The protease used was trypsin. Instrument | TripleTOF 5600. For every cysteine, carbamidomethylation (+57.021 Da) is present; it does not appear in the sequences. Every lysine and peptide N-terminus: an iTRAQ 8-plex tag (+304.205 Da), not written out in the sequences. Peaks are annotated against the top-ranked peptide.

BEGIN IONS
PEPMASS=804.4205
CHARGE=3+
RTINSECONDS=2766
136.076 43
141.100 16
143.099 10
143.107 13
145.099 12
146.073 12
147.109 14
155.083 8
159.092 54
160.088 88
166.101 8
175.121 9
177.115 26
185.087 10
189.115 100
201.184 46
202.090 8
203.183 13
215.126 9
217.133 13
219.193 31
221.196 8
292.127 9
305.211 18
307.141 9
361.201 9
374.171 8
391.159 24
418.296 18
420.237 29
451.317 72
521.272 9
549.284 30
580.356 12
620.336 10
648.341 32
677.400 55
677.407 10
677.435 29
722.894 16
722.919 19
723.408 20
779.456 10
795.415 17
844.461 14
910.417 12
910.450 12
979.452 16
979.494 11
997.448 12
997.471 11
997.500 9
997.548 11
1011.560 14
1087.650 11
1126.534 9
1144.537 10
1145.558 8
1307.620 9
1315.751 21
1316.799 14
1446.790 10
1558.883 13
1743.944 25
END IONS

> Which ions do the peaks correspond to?
451.317 -> y1; 580.356 -> y2; 677.407 -> y3; 420.237 -> b1; 549.284 -> b2; 648.341 -> b3; 795.415 -> b4; 910.450 -> b5; 997.471 -> b6; 1144.537 -> b7; 1307.620 -> b8; 979.452 -> b6-H2O; 1126.534 -> b7-H2O; 136.076 -> imm. Y; 159.092 -> imm. W; 305.211 -> tag ion

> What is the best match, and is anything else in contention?
DEVFN(+0.98)SFYQLWPEK (high)